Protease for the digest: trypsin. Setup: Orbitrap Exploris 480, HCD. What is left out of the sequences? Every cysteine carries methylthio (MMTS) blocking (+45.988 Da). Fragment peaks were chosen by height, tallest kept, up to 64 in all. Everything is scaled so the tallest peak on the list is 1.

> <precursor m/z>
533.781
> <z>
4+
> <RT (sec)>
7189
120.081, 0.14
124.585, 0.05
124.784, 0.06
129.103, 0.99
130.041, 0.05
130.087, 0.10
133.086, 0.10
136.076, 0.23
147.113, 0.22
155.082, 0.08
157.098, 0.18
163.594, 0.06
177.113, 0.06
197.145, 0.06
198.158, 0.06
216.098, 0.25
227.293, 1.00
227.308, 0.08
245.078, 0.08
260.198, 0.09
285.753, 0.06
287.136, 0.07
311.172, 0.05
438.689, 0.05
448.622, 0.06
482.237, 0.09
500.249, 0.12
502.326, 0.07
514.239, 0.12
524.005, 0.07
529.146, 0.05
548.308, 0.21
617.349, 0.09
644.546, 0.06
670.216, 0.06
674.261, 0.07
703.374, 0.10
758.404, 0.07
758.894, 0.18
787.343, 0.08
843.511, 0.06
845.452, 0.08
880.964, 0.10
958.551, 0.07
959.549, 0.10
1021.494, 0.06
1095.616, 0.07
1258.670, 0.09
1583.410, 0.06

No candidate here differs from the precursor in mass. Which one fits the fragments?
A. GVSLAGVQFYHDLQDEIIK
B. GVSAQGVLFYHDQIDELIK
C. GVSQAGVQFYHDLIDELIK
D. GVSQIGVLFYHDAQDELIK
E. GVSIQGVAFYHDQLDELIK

Option C.

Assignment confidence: confident
Annotated peaks: {"120.081": "immonium F", "129.103": "a(2)", "130.087": "y(1)-NH3", "136.076": "immonium Y", "147.113": "y(1)", "157.098": "b(2)", "216.098": "internal SQ", "245.078": "internal DE", "260.198": "y(2)", "287.136": "internal SQA", "482.237": "b(6)-H2O", "500.249": "b(6)", "502.326": "y(4)", "548.308": "y(9)^2", "617.349": "y(5)", "703.374": "y(11)^2", "758.404": "y(12)-H2O^2", "758.894": "y(12)-NH3^2", "845.452": "y(14)^2", "880.964": "y(15)^2", "958.551": "y(8)", "1095.616": "y(9)", "1258.670": "y(10)"}